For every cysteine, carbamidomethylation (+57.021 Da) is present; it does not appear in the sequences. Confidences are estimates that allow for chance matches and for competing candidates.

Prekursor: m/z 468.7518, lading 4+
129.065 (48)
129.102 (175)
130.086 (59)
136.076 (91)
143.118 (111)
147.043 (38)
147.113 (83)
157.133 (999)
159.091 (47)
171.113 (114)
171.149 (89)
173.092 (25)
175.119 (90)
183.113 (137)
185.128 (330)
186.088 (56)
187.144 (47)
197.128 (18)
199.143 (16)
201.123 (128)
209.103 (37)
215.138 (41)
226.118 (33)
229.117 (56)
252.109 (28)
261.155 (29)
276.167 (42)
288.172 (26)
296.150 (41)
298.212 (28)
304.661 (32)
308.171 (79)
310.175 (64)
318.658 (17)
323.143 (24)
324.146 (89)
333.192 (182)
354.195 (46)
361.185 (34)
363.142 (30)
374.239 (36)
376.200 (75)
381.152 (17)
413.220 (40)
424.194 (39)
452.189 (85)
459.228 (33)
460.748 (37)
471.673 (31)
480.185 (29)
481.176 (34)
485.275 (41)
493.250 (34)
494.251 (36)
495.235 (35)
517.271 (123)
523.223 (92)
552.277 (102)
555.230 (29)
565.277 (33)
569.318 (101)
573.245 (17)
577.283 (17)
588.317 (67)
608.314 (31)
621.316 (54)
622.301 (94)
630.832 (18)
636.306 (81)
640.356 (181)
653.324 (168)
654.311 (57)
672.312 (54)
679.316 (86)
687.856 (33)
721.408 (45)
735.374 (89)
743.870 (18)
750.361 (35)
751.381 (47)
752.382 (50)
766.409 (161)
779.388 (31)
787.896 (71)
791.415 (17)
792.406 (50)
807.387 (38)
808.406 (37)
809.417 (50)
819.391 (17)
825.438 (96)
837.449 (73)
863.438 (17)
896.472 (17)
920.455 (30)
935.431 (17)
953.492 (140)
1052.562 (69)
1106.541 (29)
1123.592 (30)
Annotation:
- 147.113: y1 +K
- 333.192: y2 +W
- 569.318: y4 +VH
- 640.356: y5 +A
- 825.438: y7 +GQ
- 413.220: y7++
- 896.472: y8 +A
- 953.492: y9 +G
- 1052.562: y10 +V
- 1123.592: y11 +A
- 630.832: y12++ +H
- 687.856: y13++ +N
- 752.382: y14++ +E
- 787.896: y15++ +A
- 185.128: b2 +AI
- 298.212: b3 +L
- 863.438: b17++
- 129.102: y1-H2O
- 130.086: y1-NH3
- 751.381: y6-NH3
- 376.200: y6-NH3++
- 808.406: y7-NH3
- 743.870: y14-NH3++
- 779.388: y15-NH3++
- 608.314: b13-NH3++
- 157.133: a2
- 129.065: int. GA
- 143.118: int. AV-CO
- 171.113: int. AV
- 186.088: int. GQ
- 209.103: int. HA
- 252.109: int. NH
- 296.150: int. HW-CO
- 308.171: int. HAV
- 324.146: int. HW
- 363.142: int. ENH-H2O
- 381.152: int. ENH
- 452.189: int. AENH
- 494.251: int. AVHW
- 159.091: immonium W
Matches:
1. AILAENHAVGAGQAVHWK (confidence 99%)
PTMs: none
Elemental formula: C84H130N26O23
Calculated mass: 1870.9802 Da
Error: -1.1 ppm
Intensity explained: 54%
Backbone bonds with an ion: 14 of 17
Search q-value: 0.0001
From protein: Tsp1 domain TSP12 (Precursor),related protein (TGGT1_279420, S7UHN0)
Residues: 890-907
Species: Toxoplasma gondii

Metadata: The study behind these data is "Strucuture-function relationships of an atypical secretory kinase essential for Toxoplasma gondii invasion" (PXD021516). Sample source (organism): Toxoplasma gondii GT1. Toxoplasma gondii tachyzoites with the rhoptry kinase RON13 knocked down were compared with parental parasites. RON4 was immunoprecipitated and analysed by mass spectrometry to study the RON complex. The study aims to show how RON13 affects phosphorylation and invasion. Enzymatic digestion was performed using trypsin. The measurements were made on Q Exactive Plus.